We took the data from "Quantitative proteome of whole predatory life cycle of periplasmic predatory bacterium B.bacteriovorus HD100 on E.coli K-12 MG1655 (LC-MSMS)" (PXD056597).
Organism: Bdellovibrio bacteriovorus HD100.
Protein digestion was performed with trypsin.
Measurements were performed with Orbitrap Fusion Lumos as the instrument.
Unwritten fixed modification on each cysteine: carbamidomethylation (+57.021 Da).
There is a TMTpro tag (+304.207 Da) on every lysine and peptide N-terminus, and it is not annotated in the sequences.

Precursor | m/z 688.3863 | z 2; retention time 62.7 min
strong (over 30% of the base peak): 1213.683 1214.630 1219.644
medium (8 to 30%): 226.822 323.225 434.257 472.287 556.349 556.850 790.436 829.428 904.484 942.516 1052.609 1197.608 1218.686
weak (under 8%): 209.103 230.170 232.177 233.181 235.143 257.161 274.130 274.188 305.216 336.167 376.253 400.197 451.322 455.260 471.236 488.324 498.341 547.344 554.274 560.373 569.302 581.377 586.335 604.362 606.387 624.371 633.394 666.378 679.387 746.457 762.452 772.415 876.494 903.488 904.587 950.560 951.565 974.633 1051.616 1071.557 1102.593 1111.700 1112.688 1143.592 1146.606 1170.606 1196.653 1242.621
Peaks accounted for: 274.19 is y2 +VR, 472.29 is y4 +PT, 586.34 is y5 +N, 772.42 is y6 +W, 829.43 is y7 +G, 942.52 is y8 +L, 434.26 is b1 +E, 547.34 is b2 +L, 604.36 is b3 +G, 790.44 is b4 +W, 904.48 is b5 +N, 1102.59 is b7 +PT, 257.16 is y2-NH3, 455.26 is y4-NH3, 569.30 is y5-NH3, 762.45 is a4, 876.49 is a5, 679.39 is precursor-H2O(2+), 471.24 is LGWN internal, 305.22 is tag ion
First choice: ELGWNPTVR
Match confidence: 99%
Modifications: only the fixed ones
Elemental formula: C56[13C]7H99N15[15N]2O17
Calculated monoisotopic mass: 1374.7580 Da
Matched intensity: 26%
Bond coverage: 6 of 8
Protein: dTDP-glucose 4,6-dehydratase (rmlB, Q6MLY4)
Location: 301-309
Residues whose order the peaks leave open: P6-T7, V8-R9